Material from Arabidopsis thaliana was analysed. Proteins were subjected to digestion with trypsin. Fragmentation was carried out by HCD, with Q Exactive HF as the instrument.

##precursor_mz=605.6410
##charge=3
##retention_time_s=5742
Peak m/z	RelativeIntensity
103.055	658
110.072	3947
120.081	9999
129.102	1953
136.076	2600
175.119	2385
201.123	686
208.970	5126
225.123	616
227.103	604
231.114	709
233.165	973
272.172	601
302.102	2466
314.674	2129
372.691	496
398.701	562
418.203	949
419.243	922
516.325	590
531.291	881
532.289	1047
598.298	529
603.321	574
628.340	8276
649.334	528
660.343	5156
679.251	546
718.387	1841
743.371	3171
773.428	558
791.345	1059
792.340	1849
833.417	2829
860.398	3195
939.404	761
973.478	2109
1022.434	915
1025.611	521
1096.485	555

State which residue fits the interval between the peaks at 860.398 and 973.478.
The distance between the peaks is 113.080, which fits the residue mass of leucine or isoleucine (L/I), 113.084.

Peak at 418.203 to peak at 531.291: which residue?
With a residue mass of 113.084, leucine or isoleucine (L/I) matches the gap of 113.088.

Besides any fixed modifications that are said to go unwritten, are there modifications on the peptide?
Yes. Modification(s): oxidation on M1.

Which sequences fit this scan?
M[+15.9949]VTHIFDLVDPLNER, probability 99%

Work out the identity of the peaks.
* 110.072 = imm H
* 120.081 = imm F
* 175.119 = y1+
* 201.123 = int VT
* 314.674 = y5++
* 418.203 = y3+
* 531.291 = y4+
* 598.298 = b5+
* 628.340 = y5+
* 743.371 = y6+
* 860.398 = b7+
* 973.478 = b8+

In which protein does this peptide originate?
Alpha-L-fucosidase 2 (FUC95A, Q8L7W8), residues 706 to 720; it is shared, with other genes numbering 3.

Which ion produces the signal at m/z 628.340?
You are looking at y5+ at m/z 628.340, which corresponds to the last 5 residues (PLNER), charge 1+.

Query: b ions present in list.
b5, b7 and b8.

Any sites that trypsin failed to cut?
No missed sites.